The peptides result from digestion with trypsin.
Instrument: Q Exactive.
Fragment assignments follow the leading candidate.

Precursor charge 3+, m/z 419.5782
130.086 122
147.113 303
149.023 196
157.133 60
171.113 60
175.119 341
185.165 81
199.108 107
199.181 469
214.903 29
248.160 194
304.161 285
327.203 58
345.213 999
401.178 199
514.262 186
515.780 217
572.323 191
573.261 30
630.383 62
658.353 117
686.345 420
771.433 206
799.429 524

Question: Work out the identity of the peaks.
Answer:
* 147.113 = y1
* 248.160 = y2
* 345.213 = y3
* 630.383 = y6
* 515.780 = y9++
* 572.323 = y10++
* 799.429 = b7
* 130.086 = y1-NH3
* 327.203 = y3-H2O
* 199.181 = a2
* 771.433 = a7
* 171.113 = internal-PT-CO
* 199.108 = internal-PT
* 401.178 = internal-ERN(deam)
* 514.262 = internal-IERN(deam)

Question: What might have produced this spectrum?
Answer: LIERN(deam)TAIPTK
Probability: 95%

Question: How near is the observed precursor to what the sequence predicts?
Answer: The calculated m/z equals 419.5785; accordingly, the error equals -0.7 ppm.